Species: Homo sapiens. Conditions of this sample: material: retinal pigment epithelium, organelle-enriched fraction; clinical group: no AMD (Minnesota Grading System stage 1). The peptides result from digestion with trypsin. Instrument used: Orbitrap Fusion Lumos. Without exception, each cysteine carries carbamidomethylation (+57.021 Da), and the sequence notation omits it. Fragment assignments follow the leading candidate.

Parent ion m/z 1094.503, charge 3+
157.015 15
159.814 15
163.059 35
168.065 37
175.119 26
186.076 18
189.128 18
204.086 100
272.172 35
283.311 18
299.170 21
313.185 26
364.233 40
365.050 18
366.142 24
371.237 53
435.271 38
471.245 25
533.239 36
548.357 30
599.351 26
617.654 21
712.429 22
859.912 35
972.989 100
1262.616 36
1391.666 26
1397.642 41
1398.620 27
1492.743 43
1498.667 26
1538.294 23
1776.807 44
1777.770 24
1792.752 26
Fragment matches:
* 175.119 = y1
* 272.172 = y2
* 371.237 = y3
* 599.351 = y5
* 712.429 = y6
* 1262.616 = y10
* 1391.666 = y11
* 1498.667 = b14
* 1398.620 = b24^2
* 471.245 = internal ELLD
Leading candidate: IEPAKPAMVDDESDYQTEYEEELLDVPR, probability 90%
Formula: C142H217N33O54S
Bonds covered: 9 of 27
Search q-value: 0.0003
Protein's organism: Homo sapiens